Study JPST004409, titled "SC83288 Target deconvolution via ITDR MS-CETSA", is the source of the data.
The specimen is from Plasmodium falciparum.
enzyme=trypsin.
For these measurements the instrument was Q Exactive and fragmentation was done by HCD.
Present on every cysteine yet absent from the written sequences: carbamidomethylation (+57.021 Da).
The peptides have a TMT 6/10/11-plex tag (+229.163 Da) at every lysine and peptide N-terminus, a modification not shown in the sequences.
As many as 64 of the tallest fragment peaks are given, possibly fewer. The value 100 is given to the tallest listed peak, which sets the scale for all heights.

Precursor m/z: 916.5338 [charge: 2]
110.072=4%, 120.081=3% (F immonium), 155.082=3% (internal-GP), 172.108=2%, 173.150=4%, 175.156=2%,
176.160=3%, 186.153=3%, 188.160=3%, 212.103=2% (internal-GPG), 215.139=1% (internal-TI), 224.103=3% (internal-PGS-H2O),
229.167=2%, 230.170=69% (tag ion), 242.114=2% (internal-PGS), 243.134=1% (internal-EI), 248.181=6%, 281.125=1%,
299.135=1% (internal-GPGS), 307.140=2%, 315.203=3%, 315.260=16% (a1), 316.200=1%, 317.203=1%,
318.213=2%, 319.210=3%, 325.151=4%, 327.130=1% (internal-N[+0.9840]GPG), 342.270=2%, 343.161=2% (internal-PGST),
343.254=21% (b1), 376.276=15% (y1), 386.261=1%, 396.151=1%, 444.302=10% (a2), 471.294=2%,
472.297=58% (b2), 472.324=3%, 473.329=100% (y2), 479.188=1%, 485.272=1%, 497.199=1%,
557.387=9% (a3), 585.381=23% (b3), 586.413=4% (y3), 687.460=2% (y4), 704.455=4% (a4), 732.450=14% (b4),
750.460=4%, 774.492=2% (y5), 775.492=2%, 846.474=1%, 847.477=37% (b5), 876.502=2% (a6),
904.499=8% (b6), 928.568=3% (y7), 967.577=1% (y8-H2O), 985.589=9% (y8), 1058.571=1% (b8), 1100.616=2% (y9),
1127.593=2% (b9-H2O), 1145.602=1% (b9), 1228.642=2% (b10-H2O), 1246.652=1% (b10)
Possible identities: {"IEIFN[+0.9840]GPGSTIPK": 0.99}
Modifications: deamidation on N5
Elemental formula: C79[13C]8H140N16[15N]2O24
Matched intensity: 87%
From protein: Protein disulfide isomerase (PF3D7_0919400, Q8I2V9)
Neutral mass: 1831.053 Da
Order not shown by the fragments: P7-G8